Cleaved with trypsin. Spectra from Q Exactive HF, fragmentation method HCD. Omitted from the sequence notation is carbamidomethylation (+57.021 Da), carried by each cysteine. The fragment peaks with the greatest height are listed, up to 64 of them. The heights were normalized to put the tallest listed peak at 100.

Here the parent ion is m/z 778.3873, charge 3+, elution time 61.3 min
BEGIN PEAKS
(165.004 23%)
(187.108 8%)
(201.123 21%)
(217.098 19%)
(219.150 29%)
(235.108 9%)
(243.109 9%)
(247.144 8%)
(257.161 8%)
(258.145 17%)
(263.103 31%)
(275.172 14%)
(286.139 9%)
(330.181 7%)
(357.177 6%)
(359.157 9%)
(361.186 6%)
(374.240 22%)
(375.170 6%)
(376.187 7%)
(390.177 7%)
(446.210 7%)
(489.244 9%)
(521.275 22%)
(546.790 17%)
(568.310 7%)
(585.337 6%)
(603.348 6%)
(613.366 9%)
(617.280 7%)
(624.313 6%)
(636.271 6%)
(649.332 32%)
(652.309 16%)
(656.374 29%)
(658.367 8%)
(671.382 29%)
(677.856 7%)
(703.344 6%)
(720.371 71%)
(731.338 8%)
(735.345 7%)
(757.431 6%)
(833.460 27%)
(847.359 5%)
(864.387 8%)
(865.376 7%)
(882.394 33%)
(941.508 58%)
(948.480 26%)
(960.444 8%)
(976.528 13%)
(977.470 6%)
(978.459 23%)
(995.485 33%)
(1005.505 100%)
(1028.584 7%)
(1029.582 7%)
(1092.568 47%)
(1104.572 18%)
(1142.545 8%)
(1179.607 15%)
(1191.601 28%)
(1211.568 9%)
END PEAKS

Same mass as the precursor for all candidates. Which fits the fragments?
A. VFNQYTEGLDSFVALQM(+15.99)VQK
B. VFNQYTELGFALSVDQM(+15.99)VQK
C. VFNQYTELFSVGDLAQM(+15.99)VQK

Candidate C, VFNQYTELFSVGDLAQM(+15.99)VQK. b and y ions matched to peaks: 10 for A, 10 for B and 17 for C.

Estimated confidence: secure
Peak labels:
y2 275.172
y3 374.240
y4 521.275
y5 649.332
y6 720.371
y7 833.460
y8 948.480
y9 1005.505
y10 1104.572
y11 1191.601
b2 247.144
b3 361.186
b4 489.244
b5 652.309
b7 882.394
b8 995.485
b9 1142.545
y2-H2O 257.161
y2-NH3 258.145
y5-CH4SO 585.337
y6-CH4SO 656.374
y6-NH3 703.344
y9-CH4SO 941.508
b6-H2O 735.345
b7-H2O 864.387
b7-NH3 865.376
b8-H2O 977.470
b8-NH3 978.459
b10-H2O 1211.568
a2 219.150
a5 624.313
internal SV 187.108
internal FS-H2O 217.098
internal FS 235.108
internal NQ 243.109
internal GDL 286.139
internal GDLA 357.177
internal SVGD 359.157
internal QM(+15.99)V 375.170
internal FNQ 390.177
internal AQM(+15.99)V 446.210